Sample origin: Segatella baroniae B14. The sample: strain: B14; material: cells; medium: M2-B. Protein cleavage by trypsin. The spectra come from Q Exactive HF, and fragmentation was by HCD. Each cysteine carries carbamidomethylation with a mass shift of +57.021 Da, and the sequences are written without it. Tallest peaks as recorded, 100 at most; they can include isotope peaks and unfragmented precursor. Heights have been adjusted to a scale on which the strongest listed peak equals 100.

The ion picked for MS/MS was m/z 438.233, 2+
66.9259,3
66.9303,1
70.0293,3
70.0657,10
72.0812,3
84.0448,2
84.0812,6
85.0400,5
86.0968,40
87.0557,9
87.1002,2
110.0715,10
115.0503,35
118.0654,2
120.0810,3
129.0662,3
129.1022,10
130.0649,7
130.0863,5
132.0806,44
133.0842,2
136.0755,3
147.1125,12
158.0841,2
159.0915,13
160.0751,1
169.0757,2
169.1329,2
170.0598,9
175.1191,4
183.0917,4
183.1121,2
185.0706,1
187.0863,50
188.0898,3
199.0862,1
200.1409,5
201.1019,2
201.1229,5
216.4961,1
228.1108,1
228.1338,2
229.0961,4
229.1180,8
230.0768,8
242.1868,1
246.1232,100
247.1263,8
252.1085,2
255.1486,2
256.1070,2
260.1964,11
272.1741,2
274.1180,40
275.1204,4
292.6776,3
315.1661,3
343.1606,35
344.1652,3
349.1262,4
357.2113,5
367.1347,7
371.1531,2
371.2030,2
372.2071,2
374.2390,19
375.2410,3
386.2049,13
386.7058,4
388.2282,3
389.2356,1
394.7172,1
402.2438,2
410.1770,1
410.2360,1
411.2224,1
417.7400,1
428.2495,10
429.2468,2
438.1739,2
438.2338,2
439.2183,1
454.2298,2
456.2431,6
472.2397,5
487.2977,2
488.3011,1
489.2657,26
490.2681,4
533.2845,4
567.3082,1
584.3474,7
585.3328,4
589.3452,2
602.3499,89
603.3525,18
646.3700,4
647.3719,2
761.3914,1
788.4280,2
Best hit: SWLDNLK
Conf.: 99%
Other candidates: none in contention
Formula: C40H62N10O12 | Bond coverage: 6 of 6 | Observed mass: 874.451 Da | Stretches of unproven order: none
Ions assigned:
147.1125: y1
260.1964: y2
374.2390: y3
489.2657: y4
602.3499: y5
788.4280: y6
394.7172: y6++
274.1180: b2
129.1022: y1-H2O
130.0863: y1-NH3
242.1868: y2-H2O
357.2113: y3-NH3
472.2397: y4-NH3
386.2049: y6-NH3++
256.1070: b2-H2O
246.1232: a2
438.2338: precursor++
200.1409: internal NL-CO
201.1229: internal LD-CO
228.1338: internal NL
229.1180: internal LD
230.0768: internal DN
343.1606: internal LDN
456.2431: internal LDNL
84.0812: imm. K-NH3
86.0968: imm. L/I
87.0557: imm. N
159.0915: imm. W
87.1002: imm. L/I M+1
247.1263: a2 M+1
275.1204: b2 M+1
344.1652: internal LDN M+1
375.2410: y3 M+1
386.7058: y6-NH3++ M+1
490.2681: y4 M+1
603.3525: y5 M+1